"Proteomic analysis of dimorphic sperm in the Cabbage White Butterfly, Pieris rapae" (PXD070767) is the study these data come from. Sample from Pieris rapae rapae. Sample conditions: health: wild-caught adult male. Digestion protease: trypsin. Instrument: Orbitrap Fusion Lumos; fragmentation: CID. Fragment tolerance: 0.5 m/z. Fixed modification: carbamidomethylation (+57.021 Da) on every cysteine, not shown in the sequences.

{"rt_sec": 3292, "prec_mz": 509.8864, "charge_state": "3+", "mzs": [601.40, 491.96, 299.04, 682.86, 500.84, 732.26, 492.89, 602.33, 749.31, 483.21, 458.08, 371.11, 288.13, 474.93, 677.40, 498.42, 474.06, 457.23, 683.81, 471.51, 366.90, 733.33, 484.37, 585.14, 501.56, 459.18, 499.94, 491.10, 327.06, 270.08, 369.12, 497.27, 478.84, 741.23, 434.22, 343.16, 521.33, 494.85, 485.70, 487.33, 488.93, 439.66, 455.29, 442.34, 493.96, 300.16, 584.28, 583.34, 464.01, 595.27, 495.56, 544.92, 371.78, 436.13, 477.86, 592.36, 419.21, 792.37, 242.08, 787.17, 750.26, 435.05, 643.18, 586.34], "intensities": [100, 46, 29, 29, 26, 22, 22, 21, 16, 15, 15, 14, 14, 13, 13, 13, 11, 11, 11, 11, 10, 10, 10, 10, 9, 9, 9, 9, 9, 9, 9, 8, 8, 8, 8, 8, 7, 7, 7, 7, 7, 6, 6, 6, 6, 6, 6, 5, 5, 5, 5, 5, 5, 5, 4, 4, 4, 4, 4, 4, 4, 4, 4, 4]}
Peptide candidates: {"YYCYHPWPADR": "99%"}
Monoisotopic mass: 1526.6401 Da | Precursor mass error: -1.8 ppm | Intensity explained: 30% | Cleavages seen: 7 of 10 | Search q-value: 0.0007
Explained peaks: 327.06 is b2+, 343.16 is y3-H2O+, 371.11 is y6++, 458.08 is y4+, 487.33 is b3+, 521.33 is y8++, 584.28 is b8++, 601.40 is y9++, 677.40 is b10++, 682.86 is y10++, 741.23 is y6+, 787.17 is b5+